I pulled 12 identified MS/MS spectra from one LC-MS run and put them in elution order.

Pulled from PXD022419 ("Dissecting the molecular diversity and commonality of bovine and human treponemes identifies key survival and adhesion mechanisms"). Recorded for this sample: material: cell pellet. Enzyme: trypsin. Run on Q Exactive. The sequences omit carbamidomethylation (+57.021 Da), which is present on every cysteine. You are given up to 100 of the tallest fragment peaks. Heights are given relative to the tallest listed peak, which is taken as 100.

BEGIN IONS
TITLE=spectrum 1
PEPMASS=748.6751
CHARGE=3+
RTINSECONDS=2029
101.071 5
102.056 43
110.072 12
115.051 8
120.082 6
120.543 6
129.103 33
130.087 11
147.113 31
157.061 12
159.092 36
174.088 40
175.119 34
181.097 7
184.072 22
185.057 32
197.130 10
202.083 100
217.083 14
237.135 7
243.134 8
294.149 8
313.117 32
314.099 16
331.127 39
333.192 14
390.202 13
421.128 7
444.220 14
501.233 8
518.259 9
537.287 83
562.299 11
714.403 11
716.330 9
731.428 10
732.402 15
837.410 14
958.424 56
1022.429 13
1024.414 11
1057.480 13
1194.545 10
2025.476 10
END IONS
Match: NSELGPM[Oxidation]QLHVGANM[Oxidation]DQNEK
Confidence in the match: 0.90
Error: +3.9 ppm
Ions assigned: 101.071 imm(Q); 102.056 imm(E); 110.072 imm(H); 129.103 y1-H2O; 130.087 y1-NH3; 147.113 y1; 174.088 a2; 184.072 b2-H2O; 185.057 b2-NH3; 202.083 b2; 217.083 internal SE; 237.135 internal HV; 243.134 internal EL; 313.117 b3-H2O; 314.099 b3-NH3; 331.127 b3; 390.202 y3; 501.233 b5; 518.259 y4; 716.330 y6-CH4SO; 958.424 y9-CH4SO; 1022.429 y9

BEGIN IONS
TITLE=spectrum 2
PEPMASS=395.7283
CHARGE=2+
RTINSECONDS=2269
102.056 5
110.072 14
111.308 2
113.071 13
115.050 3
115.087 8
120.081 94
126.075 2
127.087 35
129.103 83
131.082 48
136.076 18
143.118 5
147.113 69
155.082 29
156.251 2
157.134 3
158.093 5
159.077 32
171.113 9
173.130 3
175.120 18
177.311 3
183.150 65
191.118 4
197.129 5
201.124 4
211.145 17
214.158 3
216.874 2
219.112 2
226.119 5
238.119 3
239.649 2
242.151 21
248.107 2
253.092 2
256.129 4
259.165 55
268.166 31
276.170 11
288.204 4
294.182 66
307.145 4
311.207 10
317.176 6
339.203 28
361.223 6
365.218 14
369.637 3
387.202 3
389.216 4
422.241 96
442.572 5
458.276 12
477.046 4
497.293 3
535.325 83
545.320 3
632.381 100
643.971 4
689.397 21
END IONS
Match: TGPLGAFK
Confidence in the match: 0.99
Error: +4.5 ppm
Ions assigned: 120.081 imm(F); 127.087 internal GP-CO; 129.103 y1-H2O; 131.082 a2; 143.118 internal LG-CO; 147.113 y1; 155.082 internal GP; 159.077 b2; 171.113 internal LG; 183.150 internal PL-CO; 191.118 internal AF-CO; 211.145 internal PL; 219.112 internal AF; 238.119 b3-H2O; 242.151 internal LGA; 256.129 b3; 268.166 y5(2+); 276.170 y2-H2O; 294.182 y2; 339.203 internal PLGA; 365.218 y3; 389.216 internal LGAF; 422.241 y4; 535.325 y5; 632.381 y6; 689.397 y7

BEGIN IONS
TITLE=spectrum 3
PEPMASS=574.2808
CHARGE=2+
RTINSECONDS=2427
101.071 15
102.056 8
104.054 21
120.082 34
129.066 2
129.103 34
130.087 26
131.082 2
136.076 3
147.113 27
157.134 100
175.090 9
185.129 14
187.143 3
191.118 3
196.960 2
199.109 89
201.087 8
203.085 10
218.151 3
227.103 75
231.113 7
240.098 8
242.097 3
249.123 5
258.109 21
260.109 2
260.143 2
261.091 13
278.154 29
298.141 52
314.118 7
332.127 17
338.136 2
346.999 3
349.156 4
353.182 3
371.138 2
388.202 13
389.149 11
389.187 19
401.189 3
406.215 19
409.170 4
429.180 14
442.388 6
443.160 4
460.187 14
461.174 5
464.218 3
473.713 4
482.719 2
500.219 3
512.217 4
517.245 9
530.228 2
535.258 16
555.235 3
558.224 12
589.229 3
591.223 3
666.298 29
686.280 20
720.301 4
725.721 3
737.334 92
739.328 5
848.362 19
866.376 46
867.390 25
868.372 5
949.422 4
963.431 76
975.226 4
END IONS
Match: ALPEAMEQMK
Confidence in the match: 0.99
Error: +5.0 ppm
Ions assigned: 101.071 imm(Q); 102.056 imm(E); 104.054 imm(M); 129.103 y1-H2O; 130.087 y1-NH3; 147.113 y1; 157.134 a2; 175.090 internal AM-CO; 185.129 b2; 199.109 internal PE-CO; 201.087 internal EA; 203.085 internal AM; 227.103 internal PE; 240.098 internal EQ-H2O; 258.109 internal EQ; 260.109 internal QM; 260.143 y2-H2O; 261.091 internal ME; 278.154 y2; 298.141 internal PEA; 314.118 internal EAM-H2O; 332.127 internal EAM; 371.138 internal MEQ-H2O; 388.202 y3-H2O; 389.149 internal MEQ; 389.187 y3-NH3; 406.215 y3; 429.180 internal PEAM; 460.187 internal AMEQ; 461.174 internal EAME; 517.245 y4-H2O; 535.258 y4; 558.224 internal PEAME; 666.298 y5; 686.280 internal PEAMEQ; 720.301 y6-NH3; 737.334 y6; 848.362 y7-H2O; 866.376 y7; 963.431 y8

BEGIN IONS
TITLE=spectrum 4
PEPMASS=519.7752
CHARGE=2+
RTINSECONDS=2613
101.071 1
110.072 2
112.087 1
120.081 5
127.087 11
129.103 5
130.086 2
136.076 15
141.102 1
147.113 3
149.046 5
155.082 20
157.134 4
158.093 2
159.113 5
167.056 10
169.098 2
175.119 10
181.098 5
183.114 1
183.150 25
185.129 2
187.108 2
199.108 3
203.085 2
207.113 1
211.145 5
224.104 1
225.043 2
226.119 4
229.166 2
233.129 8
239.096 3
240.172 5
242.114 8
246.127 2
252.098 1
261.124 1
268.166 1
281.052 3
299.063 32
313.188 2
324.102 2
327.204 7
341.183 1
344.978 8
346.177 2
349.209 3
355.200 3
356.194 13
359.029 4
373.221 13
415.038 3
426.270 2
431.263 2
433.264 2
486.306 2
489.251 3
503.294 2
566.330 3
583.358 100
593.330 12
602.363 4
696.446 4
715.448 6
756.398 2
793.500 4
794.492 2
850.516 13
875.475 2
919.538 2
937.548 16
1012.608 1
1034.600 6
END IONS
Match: YCLVTLNR
Confidence in the match: 0.90
Error: +2.9 ppm
Ions assigned: 112.087 imm(R-NH3); 136.076 imm(Y); 158.093 y1-NH3; 175.119 y1; 324.102 b2; 503.294 y4; 602.363 y5; 715.448 y6; 875.475 y7
Likely co-fragmented peptide: VSGPIPLPTR/2 at m/z 518.81, with 187.108 b2; 341.183 b4; 373.221 y3; 486.306 y4; 583.358 y5; 696.446 y6; 793.500 y7; 850.516 y8; 937.548 y9

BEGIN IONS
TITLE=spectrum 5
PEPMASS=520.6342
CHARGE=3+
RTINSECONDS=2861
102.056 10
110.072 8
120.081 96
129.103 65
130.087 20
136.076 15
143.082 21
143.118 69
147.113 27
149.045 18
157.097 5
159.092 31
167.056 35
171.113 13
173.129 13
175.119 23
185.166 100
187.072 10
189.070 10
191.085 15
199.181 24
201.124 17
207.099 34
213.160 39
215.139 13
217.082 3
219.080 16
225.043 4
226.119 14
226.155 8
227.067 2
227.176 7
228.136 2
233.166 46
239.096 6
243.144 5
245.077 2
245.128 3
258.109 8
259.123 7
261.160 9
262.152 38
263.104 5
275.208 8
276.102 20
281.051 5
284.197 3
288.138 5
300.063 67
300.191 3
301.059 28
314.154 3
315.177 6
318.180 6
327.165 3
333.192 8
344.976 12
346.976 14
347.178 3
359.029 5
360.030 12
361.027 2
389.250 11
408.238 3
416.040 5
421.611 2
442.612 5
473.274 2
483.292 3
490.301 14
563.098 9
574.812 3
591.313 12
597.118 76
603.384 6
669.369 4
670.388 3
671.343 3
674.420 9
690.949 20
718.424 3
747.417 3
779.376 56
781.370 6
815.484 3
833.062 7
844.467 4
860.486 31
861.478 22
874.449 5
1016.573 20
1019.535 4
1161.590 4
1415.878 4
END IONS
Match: IVLSMGVGEALTNKK
Confidence in the match: 0.99
Error: +3.5 ppm
Ions assigned: 102.056 imm(E); 129.103 y1-H2O; 130.087 y1-NH3; 147.113 y1; 185.166 a2; 213.160 b2; 275.208 y2; 389.250 y3; 473.274 y4-NH3; 490.301 y4; 603.384 y5; 674.420 y6; 860.486 y8; 1016.573 y10

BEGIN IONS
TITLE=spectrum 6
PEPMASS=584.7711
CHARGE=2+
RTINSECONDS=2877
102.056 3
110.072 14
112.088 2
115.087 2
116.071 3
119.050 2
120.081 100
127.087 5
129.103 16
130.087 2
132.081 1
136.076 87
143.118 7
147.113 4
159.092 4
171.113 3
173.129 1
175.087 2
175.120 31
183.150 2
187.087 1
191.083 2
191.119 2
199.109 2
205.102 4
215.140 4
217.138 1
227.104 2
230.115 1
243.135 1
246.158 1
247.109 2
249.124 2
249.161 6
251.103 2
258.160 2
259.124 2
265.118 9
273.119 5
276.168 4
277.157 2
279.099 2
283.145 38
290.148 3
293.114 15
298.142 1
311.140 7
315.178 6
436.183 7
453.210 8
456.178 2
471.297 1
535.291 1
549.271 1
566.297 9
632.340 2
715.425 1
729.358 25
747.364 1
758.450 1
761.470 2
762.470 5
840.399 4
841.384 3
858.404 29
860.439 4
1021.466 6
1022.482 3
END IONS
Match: FYEYIYDR
Confidence in the match: 0.99
Error: +3.4 ppm
Ions assigned: 102.056 imm(E); 112.088 imm(R-NH3); 120.081 imm(F); 136.076 imm(Y); 175.120 y1; 249.161 internal YI-CO; 251.103 internal YD-CO; 265.118 internal YE-CO; 273.119 y2-NH3; 277.157 internal YI; 279.099 internal YD; 283.145 a2; 290.148 y2; 293.114 internal YE; 311.140 b2; 436.183 y3-NH3; 453.210 y3; 456.178 internal YEY; 549.271 y4-NH3; 566.297 y4; 729.358 y5; 840.399 y6-H2O; 841.384 y6-NH3; 858.404 y6; 1021.466 y7

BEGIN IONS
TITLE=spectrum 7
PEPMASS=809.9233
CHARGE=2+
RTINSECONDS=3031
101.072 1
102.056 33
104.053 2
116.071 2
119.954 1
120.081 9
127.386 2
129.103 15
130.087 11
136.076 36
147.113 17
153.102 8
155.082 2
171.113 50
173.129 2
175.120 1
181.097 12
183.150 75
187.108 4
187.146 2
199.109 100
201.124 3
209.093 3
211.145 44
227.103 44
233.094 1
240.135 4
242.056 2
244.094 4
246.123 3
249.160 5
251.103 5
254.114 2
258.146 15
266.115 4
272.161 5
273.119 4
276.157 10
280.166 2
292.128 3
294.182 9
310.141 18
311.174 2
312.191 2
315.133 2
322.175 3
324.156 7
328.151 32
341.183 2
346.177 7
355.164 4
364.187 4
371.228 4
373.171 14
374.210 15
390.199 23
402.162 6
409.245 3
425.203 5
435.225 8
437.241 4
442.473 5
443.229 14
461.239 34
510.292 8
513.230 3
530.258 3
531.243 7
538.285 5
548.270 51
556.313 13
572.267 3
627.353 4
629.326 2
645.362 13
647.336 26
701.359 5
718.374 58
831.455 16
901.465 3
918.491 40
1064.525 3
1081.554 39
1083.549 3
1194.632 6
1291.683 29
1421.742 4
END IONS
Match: TPEPIYSIAVSANEK
Confidence in the match: 0.99
Error: +4.3 ppm
Ions assigned: 102.056 imm(E); 129.103 y1-H2O; 130.087 y1-NH3; 136.076 imm(Y); 147.113 y1; 171.113 a2; 173.129 internal SI-CO; 181.097 b2-H2O; 183.150 internal PI-CO; 187.108 internal VS; 199.109 b2; 201.124 internal SI; 209.093 internal PE-H2O; 211.145 internal PI; 227.103 internal PE; 233.094 internal YS-H2O; 244.094 internal NE; 251.103 internal YS; 258.146 y2-H2O; 272.161 internal SIA; 273.119 internal SAN; 276.157 y2; 310.141 b3-H2O; 315.133 internal ANE; 324.156 internal PEP; 328.151 b3; 346.177 internal IYS-H2O; 364.187 internal IYS; 371.228 internal SIAV; 373.171 y3-NH3; 374.210 internal PIY; 390.199 y3; 402.162 internal SANE; 425.203 b4; 435.225 internal YSIA; 437.241 internal PEPI; 443.229 y4-H2O; 461.239 y4; 510.292 a5; 530.258 y5-H2O; 531.243 y5-NH3; 538.285 b5; 548.270 y5; 629.326 y6-H2O; 645.362 internal PIYSIA; 647.336 y6; 701.359 b6; 718.374 y7; 831.455 y8; 901.465 b8; 918.491 y9; 1064.525 y10-NH3; 1081.554 y10; 1194.632 y11; 1291.683 y12

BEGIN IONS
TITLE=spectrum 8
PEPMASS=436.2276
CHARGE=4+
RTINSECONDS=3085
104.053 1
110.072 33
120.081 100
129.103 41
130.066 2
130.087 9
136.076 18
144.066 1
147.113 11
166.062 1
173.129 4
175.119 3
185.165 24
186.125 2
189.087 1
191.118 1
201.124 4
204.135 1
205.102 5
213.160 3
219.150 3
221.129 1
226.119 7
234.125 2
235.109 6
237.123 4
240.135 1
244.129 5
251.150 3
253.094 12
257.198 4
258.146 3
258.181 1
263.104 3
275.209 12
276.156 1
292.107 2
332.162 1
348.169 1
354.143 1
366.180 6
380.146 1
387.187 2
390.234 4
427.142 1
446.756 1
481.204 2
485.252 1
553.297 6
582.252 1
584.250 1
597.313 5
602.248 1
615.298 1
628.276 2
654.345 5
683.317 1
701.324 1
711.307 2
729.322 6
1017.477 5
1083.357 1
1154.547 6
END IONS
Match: LVFDIHDTFTYDKK
Confidence in the match: 0.99
Error: +5.2 ppm
Ions assigned: 110.072 imm(H); 120.081 imm(F); 129.103 y1-H2O; 130.087 y1-NH3; 136.076 imm(Y); 147.113 y1; 185.165 a2; 213.160 b2; 235.109 internal FD-CO; 244.129 internal DK; 251.150 internal IH; 253.094 internal HD; 257.198 y2-H2O; 258.181 y2-NH3; 263.104 internal FD; 275.209 y2; 354.143 internal HDT; 366.180 internal DIH; 380.146 internal TYD; 390.234 y3; 481.204 internal DIHD; 553.297 y4; 654.345 y5; 683.317 y11-NH3(2+); 1154.547 y9

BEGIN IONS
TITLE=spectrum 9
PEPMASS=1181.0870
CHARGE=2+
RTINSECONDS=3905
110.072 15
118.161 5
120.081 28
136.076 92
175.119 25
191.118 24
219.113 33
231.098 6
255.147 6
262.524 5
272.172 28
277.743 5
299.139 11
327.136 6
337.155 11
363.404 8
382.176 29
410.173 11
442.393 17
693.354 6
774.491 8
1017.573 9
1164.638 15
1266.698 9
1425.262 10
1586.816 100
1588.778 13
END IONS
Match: AFYYTEPSHTFNEYLLIPR
Confidence in the match: 0.90
Error: +5.0 ppm
Ions assigned: 110.072 imm(H); 120.081 imm(F); 136.076 imm(Y); 175.119 y1; 191.118 a2; 219.113 b2; 231.098 internal TE; 255.147 y2-NH3; 272.172 y2; 299.139 internal YY-CO; 327.136 internal YY; 382.176 b3; 774.491 y6; 1017.573 y8; 1164.638 y9

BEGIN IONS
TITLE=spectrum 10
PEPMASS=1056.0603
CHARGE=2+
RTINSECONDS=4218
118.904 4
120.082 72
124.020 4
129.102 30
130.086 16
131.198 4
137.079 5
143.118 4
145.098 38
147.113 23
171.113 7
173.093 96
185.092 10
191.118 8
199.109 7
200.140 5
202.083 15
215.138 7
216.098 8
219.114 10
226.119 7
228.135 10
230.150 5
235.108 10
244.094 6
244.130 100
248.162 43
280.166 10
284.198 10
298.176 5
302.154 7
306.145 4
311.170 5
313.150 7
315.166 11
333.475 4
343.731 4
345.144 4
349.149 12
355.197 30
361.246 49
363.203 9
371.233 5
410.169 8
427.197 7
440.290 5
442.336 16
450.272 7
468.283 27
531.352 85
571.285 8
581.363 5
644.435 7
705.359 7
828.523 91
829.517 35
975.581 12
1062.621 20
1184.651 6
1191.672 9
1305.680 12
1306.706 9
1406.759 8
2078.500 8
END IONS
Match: TAAFSNLTNESFPSIGILTK
Confidence in the match: 0.99
Error: +5.4 ppm
Ions assigned: 120.082 imm(F); 129.102 y1-H2O; 130.086 y1-NH3; 143.118 internal IG-CO; 145.098 a2; 147.113 y1; 171.113 internal IG; 173.093 b2; 185.092 internal PS; 191.118 internal AF-CO; 200.140 internal NL-CO; 202.083 internal SN; 215.138 internal LT; 216.098 internal TN; 219.114 internal AF; 226.119 b3-H2O; 228.135 internal NL; 230.150 y2-H2O; 235.108 internal FS; 244.094 internal NE; 244.130 b3; 248.162 y2; 280.166 internal PSI-H2O; 284.198 internal IGI; 298.176 internal PSI; 306.145 internal AFS; 315.166 internal SNL; 345.144 internal TNE; 349.149 internal FSN; 355.197 internal PSIG; 361.246 y3; 371.233 internal SIGI; 468.283 internal PSIGI; 531.352 y5; 644.435 y6; 705.359 b7; 828.523 y8; 975.581 y9; 1062.621 y10; 1191.672 y11; 1406.759 y13

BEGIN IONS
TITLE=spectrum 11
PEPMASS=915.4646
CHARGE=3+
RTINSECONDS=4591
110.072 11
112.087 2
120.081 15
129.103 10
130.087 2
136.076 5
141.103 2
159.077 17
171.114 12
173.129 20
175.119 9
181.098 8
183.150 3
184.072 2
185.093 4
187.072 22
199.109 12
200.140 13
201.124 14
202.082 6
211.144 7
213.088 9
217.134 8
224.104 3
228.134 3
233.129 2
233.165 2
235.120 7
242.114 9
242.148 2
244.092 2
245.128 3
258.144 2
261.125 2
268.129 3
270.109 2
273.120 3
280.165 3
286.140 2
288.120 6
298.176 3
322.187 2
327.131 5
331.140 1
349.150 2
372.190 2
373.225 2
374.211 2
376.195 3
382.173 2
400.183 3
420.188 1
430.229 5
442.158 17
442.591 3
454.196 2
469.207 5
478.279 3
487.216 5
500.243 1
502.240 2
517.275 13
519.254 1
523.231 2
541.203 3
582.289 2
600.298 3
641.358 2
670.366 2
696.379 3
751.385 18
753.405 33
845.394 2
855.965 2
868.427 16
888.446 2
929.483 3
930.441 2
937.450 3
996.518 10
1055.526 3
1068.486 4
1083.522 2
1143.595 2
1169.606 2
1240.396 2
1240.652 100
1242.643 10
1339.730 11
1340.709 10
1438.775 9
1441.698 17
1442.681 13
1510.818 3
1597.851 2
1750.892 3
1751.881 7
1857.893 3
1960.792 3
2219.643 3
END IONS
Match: DATPTSNSIFNSAVVPFKDGFAGVFR
Confidence in the match: 0.99
Error: +4.1 ppm
Ions assigned: 112.087 imm(R-NH3); 120.081 imm(F); 159.077 a2; 171.114 internal AV; 175.119 y1; 181.098 internal TP-H2O; 184.072 internal SN-H2O; 187.072 b2; 199.109 internal TP; 202.082 internal SN; 217.134 internal PF-CO; 228.134 internal AGV; 245.128 internal PF; 258.144 internal SAV; 268.129 internal PTS-H2O; 270.109 b3-H2O; 273.120 internal NSA; 286.140 internal PTS; 288.120 b3; 322.187 y2; 331.140 internal FNS-H2O; 349.150 internal FNS; 372.190 internal NSAV; 373.225 internal PFK; 400.183 internal PTSN; 420.188 internal FNSA; 478.279 y4; 487.216 internal PTSNS; 600.298 internal PTSNSI; 670.366 y12(2+); 696.379 y6; 753.405 y7; 855.965 y16(2+); 868.427 y8; 929.483 y17(2+); 996.518 y9; 1143.595 y10; 1240.652 y11; 1339.730 y12; 1438.775 y13
Likely co-fragmented peptide: SLIPDNDPTVLFTTAGMHPLVPYLMGEPHPSGTR/4 at m/z 915.96, with 201.124 b2; 517.275 y5; 751.385 y7; 937.450 y9; 1068.486 y10; 1441.698 y13; 1750.892 y16

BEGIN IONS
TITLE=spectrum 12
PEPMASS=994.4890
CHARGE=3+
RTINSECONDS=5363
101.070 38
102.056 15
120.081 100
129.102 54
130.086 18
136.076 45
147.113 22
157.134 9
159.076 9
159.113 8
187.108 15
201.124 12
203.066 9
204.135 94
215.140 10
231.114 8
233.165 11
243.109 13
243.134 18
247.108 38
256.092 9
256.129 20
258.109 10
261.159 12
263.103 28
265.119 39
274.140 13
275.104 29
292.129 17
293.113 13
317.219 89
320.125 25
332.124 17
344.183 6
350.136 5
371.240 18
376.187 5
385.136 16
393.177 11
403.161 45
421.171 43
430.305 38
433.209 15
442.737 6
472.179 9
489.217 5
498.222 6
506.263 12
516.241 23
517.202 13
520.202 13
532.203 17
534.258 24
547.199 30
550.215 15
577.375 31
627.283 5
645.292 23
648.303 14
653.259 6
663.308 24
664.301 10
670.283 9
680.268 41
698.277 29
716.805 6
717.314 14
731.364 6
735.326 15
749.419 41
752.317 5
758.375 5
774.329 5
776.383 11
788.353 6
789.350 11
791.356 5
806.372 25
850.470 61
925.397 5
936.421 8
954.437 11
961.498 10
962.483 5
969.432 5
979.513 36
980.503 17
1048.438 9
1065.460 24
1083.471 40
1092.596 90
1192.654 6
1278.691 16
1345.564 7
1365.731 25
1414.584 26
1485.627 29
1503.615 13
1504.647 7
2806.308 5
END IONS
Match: EYQNYKQEFDSAISSVLETGDFILGK
Confidence in the match: 0.99
Error: +3.7 ppm
Ions assigned: 101.070 imm(Q); 102.056 a1; 120.081 imm(F); 129.102 y1-H2O; 130.086 y1-NH3; 136.076 imm(Y); 147.113 y1; 159.076 internal SA; 159.113 y3(2+); 187.108 y2-NH3; 201.124 internal IS; 203.066 internal DS; 204.135 y2; 215.140 internal LE-CO; 233.165 internal FI-CO; 243.109 internal QN; 243.134 internal LE; 256.129 internal SSV-H2O; 258.109 internal QE; 261.159 internal FI; 263.103 internal FD; 265.119 a2; 274.140 internal SSV; 275.104 b2-H2O; 292.129 internal YQ; 293.113 b2; 317.219 y3; 320.125 internal GDF; 332.124 internal FDS-H2O; 344.183 internal LET; 350.136 internal FDS; 376.187 internal DFI; 393.177 a3; 403.161 b3-H2O; 421.171 b3; 430.305 y4; 433.209 internal GDFI; 517.202 b4-H2O; 520.202 internal QEFD; 577.375 y5; 670.283 a5; 680.268 b5-H2O; 698.277 b5; 716.805 b11(2+); 749.419 y7; 752.317 b12(2+); 850.470 y8; 936.421 b7-H2O; 954.437 b7; 961.498 y9-H2O; 962.483 y9-NH3; 979.513 y9; 1065.460 b8-H2O; 1083.471 b8; 1092.596 y10; 1278.691 y12; 1345.564 b10; 1365.731 y13; 1414.584 b11-H2O; 1485.627 b12-H2O; 1503.615 b12